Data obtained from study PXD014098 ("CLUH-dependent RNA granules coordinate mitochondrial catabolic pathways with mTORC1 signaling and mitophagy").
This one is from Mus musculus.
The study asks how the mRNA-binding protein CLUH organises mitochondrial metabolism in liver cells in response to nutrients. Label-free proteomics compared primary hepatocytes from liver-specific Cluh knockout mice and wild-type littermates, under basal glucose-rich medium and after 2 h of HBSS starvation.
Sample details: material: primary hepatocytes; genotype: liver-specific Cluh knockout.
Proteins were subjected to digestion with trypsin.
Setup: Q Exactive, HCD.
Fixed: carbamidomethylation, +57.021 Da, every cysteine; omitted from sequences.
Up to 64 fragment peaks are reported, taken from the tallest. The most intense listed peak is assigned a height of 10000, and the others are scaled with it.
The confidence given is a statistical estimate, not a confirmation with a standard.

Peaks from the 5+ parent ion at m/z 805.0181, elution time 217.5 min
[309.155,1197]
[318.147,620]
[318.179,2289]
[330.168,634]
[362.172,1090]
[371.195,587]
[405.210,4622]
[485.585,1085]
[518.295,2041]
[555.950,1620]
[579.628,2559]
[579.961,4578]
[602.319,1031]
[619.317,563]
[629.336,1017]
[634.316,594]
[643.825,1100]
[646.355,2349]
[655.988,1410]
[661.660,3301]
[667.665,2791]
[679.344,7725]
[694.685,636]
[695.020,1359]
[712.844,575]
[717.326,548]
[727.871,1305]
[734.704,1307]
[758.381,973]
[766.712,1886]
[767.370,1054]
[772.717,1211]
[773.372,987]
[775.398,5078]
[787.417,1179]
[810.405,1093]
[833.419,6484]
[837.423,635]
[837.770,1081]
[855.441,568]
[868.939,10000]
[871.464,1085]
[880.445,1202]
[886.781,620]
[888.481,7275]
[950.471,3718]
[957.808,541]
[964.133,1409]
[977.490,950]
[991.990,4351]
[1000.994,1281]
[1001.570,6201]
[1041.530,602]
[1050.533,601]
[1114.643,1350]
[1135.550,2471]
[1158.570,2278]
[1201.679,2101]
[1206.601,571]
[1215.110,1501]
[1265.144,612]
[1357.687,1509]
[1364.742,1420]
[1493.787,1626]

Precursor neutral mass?
The m/z less the proton mass (1.00728), all multiplied by 5, is 4020.054 Da.

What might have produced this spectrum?
VGPVSHHRVGEMAPPNAYTVTDLVEYSIIIEQLSNGK [almost certain, 99%]

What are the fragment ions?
[(318.179, "y3"), (405.210, "y4"), (518.295, "y5"), (646.355, "y6"), (775.398, "y7"), (888.481, "y8"), (1001.570, "y9"), (1114.643, "y10"), (1201.679, "y11"), (1364.742, "y12"), (1493.787, "y13"), (643.825, "b12++"), (1357.687, "b13"), (679.344, "b13++"), (727.871, "b14++"), (485.585, "b14+++"), (833.419, "b16++"), (555.950, "b16+++"), (868.939, "b17++"), (579.628, "b17+++"), (950.471, "b18++"), (1000.994, "b19++"), (667.665, "b19+++"), (1050.533, "b20++"), (1158.570, "b22++"), (772.717, "b22+++"), (1215.110, "b23++"), (810.405, "b23+++"), (871.464, "y8-NH3"), (991.990, "b19-H2O++"), (1041.530, "b20-H2O++"), (1206.601, "b23-NH3++"), (309.155, "int(PPN)"), (330.168, "int(TDL)"), (371.195, "int(IEQ)"), (579.961, "b17+++ isotope")]

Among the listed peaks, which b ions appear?
b12, b13, b14, b16, b17, b18, b19, b20, b22 and b23.

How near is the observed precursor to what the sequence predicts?
A theoretical m/z of 805.0156 puts the error at +3.1 ppm.

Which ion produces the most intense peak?
For m/z 868.939, the assignment is b17++: the first 17 residues (VGPVSHHRVGEMAPPNA), charge 2+.

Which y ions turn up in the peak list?
y3, y4, y5, y6, y7, y8, y9, y10, y11, y12 and y13.